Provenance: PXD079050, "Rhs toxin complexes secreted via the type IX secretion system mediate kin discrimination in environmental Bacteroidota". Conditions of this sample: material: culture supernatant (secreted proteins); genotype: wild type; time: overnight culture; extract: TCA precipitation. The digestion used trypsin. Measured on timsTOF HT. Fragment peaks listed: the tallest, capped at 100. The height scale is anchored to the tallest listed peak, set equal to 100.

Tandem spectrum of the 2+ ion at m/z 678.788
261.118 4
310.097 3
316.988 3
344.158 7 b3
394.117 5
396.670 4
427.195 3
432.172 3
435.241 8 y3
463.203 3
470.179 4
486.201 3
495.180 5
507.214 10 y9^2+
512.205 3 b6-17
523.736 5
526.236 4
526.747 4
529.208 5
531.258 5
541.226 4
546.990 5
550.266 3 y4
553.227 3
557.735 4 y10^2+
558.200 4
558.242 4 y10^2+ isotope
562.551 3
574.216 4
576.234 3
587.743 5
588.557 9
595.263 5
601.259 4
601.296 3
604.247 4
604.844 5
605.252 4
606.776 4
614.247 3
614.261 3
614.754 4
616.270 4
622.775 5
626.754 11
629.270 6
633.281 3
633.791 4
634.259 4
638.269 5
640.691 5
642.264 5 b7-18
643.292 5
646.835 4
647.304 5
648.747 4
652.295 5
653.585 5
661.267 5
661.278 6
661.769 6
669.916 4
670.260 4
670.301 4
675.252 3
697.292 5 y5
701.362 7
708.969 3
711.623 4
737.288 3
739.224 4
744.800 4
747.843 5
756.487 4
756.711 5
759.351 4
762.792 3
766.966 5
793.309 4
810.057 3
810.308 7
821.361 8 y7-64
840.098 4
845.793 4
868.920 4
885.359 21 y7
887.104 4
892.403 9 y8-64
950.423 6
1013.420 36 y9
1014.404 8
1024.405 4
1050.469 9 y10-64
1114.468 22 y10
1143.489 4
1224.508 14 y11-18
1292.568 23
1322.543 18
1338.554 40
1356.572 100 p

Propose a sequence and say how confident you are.
NQTGAGMM(ox)DC(cam)KK [good]; alternatively NQTGAGM(ox)MDC(cam)KK [speculative]
Positional isomers that this scan does not fully resolve.

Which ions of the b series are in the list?
b3.